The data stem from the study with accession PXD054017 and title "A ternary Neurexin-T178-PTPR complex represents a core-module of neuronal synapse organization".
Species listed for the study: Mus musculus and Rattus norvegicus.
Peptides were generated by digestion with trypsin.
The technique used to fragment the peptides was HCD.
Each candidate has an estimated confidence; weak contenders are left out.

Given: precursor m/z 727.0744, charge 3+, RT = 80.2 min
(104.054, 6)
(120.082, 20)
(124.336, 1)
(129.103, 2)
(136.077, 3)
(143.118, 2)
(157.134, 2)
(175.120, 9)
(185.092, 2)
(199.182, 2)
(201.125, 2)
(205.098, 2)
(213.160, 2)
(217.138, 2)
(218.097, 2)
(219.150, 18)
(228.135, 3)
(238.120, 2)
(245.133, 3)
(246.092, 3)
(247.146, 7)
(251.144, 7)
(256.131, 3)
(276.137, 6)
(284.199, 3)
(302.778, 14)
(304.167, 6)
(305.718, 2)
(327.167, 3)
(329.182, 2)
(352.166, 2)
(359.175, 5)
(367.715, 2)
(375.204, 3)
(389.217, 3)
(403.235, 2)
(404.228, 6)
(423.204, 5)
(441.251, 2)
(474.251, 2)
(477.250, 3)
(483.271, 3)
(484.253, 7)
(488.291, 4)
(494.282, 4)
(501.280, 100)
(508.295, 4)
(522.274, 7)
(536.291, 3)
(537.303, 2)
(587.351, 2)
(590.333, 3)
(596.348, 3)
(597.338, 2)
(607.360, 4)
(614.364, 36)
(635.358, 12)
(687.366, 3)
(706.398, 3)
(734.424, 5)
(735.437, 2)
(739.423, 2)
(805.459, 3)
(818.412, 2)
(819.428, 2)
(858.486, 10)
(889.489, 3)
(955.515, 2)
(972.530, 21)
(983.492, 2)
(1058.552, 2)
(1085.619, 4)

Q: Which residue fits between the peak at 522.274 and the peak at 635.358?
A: The residue matching the gap of 113.084 is leucine or isoleucine (L/I), residue mass 113.084.

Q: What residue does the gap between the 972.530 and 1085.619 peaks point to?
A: gap=113.089; residue=leucine or isoleucine (L/I); residue mass=113.084

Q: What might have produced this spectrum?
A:
1) VFGFAIVATSTLNMLIPSAAR, 0.99

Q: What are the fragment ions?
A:
immonium M: 104.054
immonium F: 120.082
y1+: 175.120
int. PS: 185.092
int. FG: 205.098
int. IV: 213.160
int. ML-CO: 217.138
int. NM-CO: 218.097
a2+: 219.150
int. LN: 228.135
int. PSA-H2O: 238.120
int. ML: 245.133
int. NM: 246.092
b2+: 247.146
y5++: 251.144
int. PSA: 256.131
int. GFA: 276.137
int. AIV: 284.199
b3+: 304.167
int. PSAA: 327.167
int. TLN: 329.182
int. FGF: 352.166
int. LNM: 359.175
y4+: 404.228
int. FGFA: 423.204
y5-H2O+: 483.271
y5-NH3+: 484.253
y5+: 501.280
b5+: 522.274
y6-H2O+: 596.348
y6-NH3+: 597.338
a6+: 607.360
y6+: 614.364
b6+: 635.358
b7+: 734.424
b8+: 805.459
y8+: 858.486
y9-NH3+: 955.515
y9+: 972.530
y10+: 1085.619

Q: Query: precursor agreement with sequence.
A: With a calculated m/z of 727.0696, the error comes to +6.5 ppm.

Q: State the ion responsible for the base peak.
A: m/z 501.280: y5+, the last 5 residues (PSAAR), charge 1+.

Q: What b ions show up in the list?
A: b2, b3, b5, b6, b7 and b8.

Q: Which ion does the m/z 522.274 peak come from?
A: The ion at m/z 522.274 is b5+, corresponding to the first 5 residues (VFGFA), charge 1+.